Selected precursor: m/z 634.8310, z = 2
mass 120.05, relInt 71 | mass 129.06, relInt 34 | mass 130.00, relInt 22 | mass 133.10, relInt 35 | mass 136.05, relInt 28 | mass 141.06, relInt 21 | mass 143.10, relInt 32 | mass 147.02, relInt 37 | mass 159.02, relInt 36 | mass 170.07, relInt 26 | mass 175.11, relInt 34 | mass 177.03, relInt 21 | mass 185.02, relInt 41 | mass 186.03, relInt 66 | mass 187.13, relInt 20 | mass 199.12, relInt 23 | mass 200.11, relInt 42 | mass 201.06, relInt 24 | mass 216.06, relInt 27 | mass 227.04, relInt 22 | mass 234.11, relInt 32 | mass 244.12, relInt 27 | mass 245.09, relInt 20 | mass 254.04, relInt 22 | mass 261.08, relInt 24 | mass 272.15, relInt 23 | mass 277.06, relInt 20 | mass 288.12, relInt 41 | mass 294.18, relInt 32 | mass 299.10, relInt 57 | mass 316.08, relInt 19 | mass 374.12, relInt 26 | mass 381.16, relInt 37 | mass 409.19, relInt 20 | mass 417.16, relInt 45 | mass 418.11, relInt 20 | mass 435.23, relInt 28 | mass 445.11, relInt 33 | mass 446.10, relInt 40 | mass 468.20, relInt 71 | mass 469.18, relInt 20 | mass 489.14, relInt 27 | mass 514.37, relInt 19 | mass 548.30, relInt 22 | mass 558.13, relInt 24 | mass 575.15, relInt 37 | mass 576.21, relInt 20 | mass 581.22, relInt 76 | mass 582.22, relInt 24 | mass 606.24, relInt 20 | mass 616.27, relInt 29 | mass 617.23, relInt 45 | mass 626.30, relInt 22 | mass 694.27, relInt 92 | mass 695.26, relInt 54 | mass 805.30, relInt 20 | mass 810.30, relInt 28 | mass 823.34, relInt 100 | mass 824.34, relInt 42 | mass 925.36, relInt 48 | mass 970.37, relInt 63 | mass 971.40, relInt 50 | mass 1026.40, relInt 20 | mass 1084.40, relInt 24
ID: (ac)-AANFEILSSFK
Match probability: 0.99
Chemical formula: C59H89N13O18
Intensity explained: 45%
Protein: Presequence protease, mitochondrial (A0A913XK13)
Protein's organism: Exaiptasia diaphana
Observed mass: 1267.647 Da
Annotated peaks:
120.05 imm(F)
129.06 y(1)-H2O
147.02 y(1)
185.02 b(2)
277.06 y(2)-NH3
294.18 y(2)
299.10 b(3)
381.16 y(3)
446.10 b(4)
468.20 y(4)
469.18 y(4) M+1
558.13 b(5)-NH3
575.15 b(5)
581.22 y(5)
582.22 y(5) M+1
694.27 y(6)
695.26 y(6) M+1
823.34 y(7)
824.34 y(7) M+1
970.37 y(8)
1084.40 y(9)

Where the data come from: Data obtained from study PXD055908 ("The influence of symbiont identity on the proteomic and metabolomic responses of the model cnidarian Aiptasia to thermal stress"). The sample originates from Exaiptasia diaphana. Conditions of this sample: material: host tissue fraction (symbionts removed). Protein cleavage by trypsin. Instrument used: Orbitrap Fusion Lumos. Fragmentation used: HCD. MS2 resolution: low (0.5 m/z tolerance).